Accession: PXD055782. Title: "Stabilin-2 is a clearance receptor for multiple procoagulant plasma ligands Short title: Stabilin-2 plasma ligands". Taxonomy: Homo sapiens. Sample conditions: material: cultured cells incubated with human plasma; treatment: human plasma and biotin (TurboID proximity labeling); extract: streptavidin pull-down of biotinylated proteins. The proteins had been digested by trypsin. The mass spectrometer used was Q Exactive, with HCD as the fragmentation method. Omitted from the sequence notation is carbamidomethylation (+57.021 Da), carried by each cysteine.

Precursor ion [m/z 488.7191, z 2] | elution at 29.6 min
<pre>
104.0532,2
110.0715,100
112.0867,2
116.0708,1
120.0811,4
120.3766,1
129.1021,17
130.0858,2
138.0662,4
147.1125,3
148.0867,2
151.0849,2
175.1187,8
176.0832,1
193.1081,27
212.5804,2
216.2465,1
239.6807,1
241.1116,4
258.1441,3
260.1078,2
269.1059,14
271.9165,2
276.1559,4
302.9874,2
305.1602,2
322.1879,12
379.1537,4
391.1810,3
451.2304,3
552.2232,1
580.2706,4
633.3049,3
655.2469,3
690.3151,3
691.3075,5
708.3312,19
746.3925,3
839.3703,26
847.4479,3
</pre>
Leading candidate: HMQEEFR (0.99)
Modifications: none
Molecular formula: C41H61N13O13S
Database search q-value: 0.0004
Protein: GPI ethanolamine phosphate transferase 3, catalytic subunit (PIGO, Q8TEQ8)
Residues: 803-809
Measured neutral mass: 975.424 Da
Order not fixed by the main ion series: none
Fragment annotation: 104.05 = imm(M); 110.07 = imm(H); 112.09 = imm(R-NH3); 120.08 = imm(F); 175.12 = y1+; 241.11 = a2+; 260.11 = int MQ; 269.11 = b2+; 305.16 = y2-NH3+; 322.19 = y2+; 379.15 = b3-H2O+; 451.23 = y3+; 580.27 = y4+; 655.25 = b5+; 690.32 = y5-H2O+; 691.31 = y5-NH3+; 708.33 = y5+; 839.37 = y6+